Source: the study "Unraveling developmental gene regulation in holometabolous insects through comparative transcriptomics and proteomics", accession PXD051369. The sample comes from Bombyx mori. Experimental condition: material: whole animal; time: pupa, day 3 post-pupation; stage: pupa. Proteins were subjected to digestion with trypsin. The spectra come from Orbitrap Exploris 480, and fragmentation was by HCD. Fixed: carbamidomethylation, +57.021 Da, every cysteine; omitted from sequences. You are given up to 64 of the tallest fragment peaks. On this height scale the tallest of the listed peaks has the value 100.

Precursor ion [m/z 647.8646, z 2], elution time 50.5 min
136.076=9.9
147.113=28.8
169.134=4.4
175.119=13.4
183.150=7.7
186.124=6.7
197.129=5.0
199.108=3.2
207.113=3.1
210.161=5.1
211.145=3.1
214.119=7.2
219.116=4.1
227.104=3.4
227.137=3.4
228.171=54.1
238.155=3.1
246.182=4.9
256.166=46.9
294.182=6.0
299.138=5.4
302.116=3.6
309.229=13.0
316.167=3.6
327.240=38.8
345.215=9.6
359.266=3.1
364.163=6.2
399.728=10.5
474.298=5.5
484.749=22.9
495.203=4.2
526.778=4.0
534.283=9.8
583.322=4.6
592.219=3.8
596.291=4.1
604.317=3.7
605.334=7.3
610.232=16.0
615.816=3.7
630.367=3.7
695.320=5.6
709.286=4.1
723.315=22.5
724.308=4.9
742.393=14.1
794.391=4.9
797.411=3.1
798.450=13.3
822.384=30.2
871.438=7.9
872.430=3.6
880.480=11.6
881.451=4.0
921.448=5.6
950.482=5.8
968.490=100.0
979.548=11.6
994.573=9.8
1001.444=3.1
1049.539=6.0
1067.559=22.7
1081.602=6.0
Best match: VKVPEHMDLVK [near certain, 99%]
Chemical formula: C58H99N15O16S | Calculated monoisotopic mass: 1293.7115 Da | Bond coverage: 9 of 10 | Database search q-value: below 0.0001 | Protein's organism: Bombyx mori | Measured neutral mass: 1293.715 Da | Order taken from the database: V1-K2
Annotation:
147.113	y1
246.182	y2
359.266	y3
474.298	y4
605.334	y5
742.393	y6
871.438	y7
968.490	y8
484.749	y8^2+
1067.559	y9
534.283	y9^2+
228.171	b2
327.240	b3
1049.539	b9
950.482	y8-H2O
210.161	b2-H2O
211.145	b2-NH3
309.229	b3-H2O
169.134	internal VP-CO
197.129	internal VP
199.108	internal PE-CO
227.104	internal PE
364.163	internal PEH
495.203	internal PEHM
610.232	internal PEHMD
723.315	internal PEHMDL